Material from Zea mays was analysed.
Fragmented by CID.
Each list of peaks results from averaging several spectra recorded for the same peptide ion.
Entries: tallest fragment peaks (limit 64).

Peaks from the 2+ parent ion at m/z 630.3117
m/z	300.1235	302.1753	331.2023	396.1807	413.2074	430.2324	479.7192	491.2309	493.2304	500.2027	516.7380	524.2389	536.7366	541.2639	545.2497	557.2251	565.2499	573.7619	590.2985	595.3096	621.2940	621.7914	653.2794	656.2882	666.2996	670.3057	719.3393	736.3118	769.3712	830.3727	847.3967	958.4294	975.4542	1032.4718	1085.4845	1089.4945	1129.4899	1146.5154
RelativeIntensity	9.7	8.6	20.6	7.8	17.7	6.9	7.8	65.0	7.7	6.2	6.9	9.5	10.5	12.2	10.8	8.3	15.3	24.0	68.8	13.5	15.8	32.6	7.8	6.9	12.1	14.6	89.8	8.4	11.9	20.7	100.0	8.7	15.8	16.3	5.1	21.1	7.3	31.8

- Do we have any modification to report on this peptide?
  Yes. What should be reported: carbamidomethylation on C9.

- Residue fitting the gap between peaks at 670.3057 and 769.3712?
  Measured gap 99.0655 versus residue mass 99.0684: a match to valine (V).

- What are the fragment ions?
  internal GGGQ 300.12
y3 331.20
b5-NH3 396.18
b5 413.21
y8-NH3++ 479.72
y4 491.23
y9++ 516.74
b6-NH3 524.24
y10-NH3++ 536.74
b6 541.26
y10++ 545.25
y11-NH3++ 565.25
y11++ 573.76
y5 590.30
p-H2O++ 621.29
p-NH3++ 621.79
b7-NH3 653.28
b7 670.31
y6 719.34
b8 769.37
y7-NH3 830.37
y7 847.40
y8-NH3 958.43
y8 975.45
y9 1032.47
b11 1085.48
y10 1089.49
y11-NH3 1129.49
y11 1146.52

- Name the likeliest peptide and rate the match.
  {"LGGGQQEVC[Carbamidomethyl]GVR": "secure"}

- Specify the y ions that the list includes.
  y3, y4, y5, y6, y7, y8, y9, y10 and y11.

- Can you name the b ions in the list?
  b5, b6, b7, b8 and b11.